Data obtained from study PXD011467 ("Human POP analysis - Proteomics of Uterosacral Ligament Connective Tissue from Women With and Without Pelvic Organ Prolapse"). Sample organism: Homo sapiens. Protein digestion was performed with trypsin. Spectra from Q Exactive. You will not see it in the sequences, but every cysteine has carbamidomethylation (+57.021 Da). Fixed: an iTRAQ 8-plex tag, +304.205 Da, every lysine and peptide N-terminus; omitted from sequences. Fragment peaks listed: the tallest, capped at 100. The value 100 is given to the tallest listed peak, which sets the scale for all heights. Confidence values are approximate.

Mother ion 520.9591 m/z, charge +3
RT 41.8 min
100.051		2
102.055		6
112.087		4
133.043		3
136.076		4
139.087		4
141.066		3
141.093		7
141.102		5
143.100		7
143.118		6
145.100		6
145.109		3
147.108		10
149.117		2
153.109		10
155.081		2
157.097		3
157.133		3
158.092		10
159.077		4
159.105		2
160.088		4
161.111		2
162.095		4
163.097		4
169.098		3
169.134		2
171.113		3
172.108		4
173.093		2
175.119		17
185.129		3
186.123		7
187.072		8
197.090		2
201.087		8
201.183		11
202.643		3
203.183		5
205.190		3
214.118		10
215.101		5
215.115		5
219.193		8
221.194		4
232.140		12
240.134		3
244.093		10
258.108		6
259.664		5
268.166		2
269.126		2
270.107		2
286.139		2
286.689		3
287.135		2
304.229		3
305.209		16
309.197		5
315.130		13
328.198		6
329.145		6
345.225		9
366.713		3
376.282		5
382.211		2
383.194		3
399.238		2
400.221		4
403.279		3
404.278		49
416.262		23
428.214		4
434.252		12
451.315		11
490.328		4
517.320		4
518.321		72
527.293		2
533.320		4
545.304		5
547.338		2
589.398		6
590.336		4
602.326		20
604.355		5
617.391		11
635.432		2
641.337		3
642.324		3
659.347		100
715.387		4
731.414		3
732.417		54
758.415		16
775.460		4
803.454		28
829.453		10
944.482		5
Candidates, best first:
- VNVDAVGGEALGR [very strong, 99%]
Chemical formula: C59[13C]7H113N20[15N]O22
Calculated monoisotopic mass: 1559.8574 Da
Source protein: Hemoglobin subunit delta (HBD, P02042)
Peak annotations:
- 102.055: immonium E
- 112.087: immonium R-NH3
- 143.118: internal AV-CO
- 157.097: internal VG
- 157.133: internal AL-CO
- 158.092: y1-NH3
- 159.077: internal DA-CO
- 171.113: internal AV
- 173.093: internal EA-CO
- 175.119: y1
- 185.129: internal AL
- 186.123: internal NV-CO
- 187.072: internal DA
- 201.087: internal EA
- 214.118: internal NV
- 215.101: internal VD
- 215.115: y2-NH3
- 232.140: y2
- 244.093: internal GGE
- 258.108: internal GEA
- 286.139: internal VDA
- 315.130: internal GGEA
- 328.198: y3-NH3
- 329.145: internal NVD
- 345.225: y3
- 376.282: a1
- 399.238: y4-NH3
- 404.278: b1
- 416.262: y4
- 490.328: a2
- 518.321: b2
- 527.293: y5-H2O
- 545.304: y5
- 589.398: a3
- 602.326: y6
- 617.391: b3
- 641.337: y7-H2O
- 642.324: y7-NH3
- 659.347: y7
- 715.387: b4-NH3
- 732.417: b4
- 758.415: y8
- 775.460: a5
- 803.454: b5
- 829.453: y9
- 944.482: y10